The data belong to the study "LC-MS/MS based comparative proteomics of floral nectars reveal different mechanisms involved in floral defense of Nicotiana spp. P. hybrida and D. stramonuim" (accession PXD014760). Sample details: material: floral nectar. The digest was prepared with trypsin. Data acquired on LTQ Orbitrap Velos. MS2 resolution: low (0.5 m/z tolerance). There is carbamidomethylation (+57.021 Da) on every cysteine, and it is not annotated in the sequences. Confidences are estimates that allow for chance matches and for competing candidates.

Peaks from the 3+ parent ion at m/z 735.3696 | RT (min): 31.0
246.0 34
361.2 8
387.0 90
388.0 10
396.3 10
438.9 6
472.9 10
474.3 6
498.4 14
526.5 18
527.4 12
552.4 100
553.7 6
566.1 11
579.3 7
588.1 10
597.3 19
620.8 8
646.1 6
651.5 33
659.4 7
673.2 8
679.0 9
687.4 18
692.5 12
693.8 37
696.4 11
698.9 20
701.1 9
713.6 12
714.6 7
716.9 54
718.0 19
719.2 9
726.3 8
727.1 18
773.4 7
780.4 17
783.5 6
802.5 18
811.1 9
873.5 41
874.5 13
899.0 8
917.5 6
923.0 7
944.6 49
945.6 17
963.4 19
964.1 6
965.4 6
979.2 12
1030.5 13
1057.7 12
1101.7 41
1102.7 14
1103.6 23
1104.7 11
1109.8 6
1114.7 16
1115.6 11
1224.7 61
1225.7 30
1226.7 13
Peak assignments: {"y9++": 552.4, "y13++": 716.9, "b11": 1101.7, "y9": 1103.6, "y14++": 780.4, "b11 isotope": 1102.7, "b10": 1030.5, "y9 isotope": 1104.7, "y10++": 588.1, "y12++": 673.2, "b3": 361.2, "b7": 773.4, "b9": 917.5}
Hits:
* LSCGQVQSGLAPCLPYLQGR (more likely than not)
Measured neutral mass: 2203.087 Da